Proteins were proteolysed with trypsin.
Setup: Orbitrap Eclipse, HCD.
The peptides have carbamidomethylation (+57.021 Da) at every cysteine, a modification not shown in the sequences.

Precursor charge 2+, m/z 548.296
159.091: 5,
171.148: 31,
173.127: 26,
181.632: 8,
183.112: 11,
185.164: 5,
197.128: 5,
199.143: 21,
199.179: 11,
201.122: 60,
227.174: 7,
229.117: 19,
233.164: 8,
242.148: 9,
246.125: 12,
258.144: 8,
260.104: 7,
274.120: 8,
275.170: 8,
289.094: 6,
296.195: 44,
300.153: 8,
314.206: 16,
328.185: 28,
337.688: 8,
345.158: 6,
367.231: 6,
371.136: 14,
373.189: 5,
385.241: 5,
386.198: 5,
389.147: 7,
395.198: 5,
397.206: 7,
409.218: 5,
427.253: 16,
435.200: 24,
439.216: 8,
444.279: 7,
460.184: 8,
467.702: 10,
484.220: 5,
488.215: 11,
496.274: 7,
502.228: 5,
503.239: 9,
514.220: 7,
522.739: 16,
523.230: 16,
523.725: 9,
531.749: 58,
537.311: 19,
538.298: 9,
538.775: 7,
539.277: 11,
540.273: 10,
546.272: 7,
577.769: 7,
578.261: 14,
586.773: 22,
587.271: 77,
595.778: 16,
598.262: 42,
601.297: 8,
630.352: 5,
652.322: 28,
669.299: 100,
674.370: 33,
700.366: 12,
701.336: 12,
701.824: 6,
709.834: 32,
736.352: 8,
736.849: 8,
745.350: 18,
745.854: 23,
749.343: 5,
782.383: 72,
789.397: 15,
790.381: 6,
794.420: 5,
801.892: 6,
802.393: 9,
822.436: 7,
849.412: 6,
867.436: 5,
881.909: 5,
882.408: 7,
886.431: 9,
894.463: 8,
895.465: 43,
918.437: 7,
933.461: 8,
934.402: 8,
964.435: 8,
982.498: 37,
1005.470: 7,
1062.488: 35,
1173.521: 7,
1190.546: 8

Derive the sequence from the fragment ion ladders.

The precursor at m/z 548.296, charge 2+, has a neutral mass of 1094.577 Da.

For the y series, read from the C-terminus and start from water plus a proton (19.018):
y2 275.170: +256.152 = perhaps K + Q (order unknown)
y3 435.200: +160.030 = C(+57.02)
y4 598.262: +163.062 = Y
y5 669.299: +71.037 = A
y6 782.383: +113.084 = L/I
y7 895.465: +113.082 = L/I
y8 982.498: +87.033 = S
Taking the last y ion from MH+ leaves 113.09 = L/I

We read the b series from the N-terminus, starting from a proton (1.007):
b2 201.122: +200.115 = perhaps L/I + S, or T + V (order unknown)
b3 314.206: +113.084 = L/I

What the steps support is LSLLAYC[256.152 Da]; they leave the rest open. Mass does not tell L from I, so L stands for either.

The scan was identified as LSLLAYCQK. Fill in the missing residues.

The gap of 256.152 is QK, calculated 256.154.
Its calculated mass is 1094.579 Da, and the precursor gives 1094.577.

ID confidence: 99%
Assignments:
ion	m/z
a(2)	173.13
b(2)-H2O	183.11
b(2)	201.12
y(2)-NH3	258.14
y(2)	275.17
b(3)-H2O	296.20
b(3)	314.21
SLLA internal	385.24
y(3)	435.20
y(4)	598.26
y(5)	669.30
y(6)	782.38
y(7)	895.47
y(8)	982.50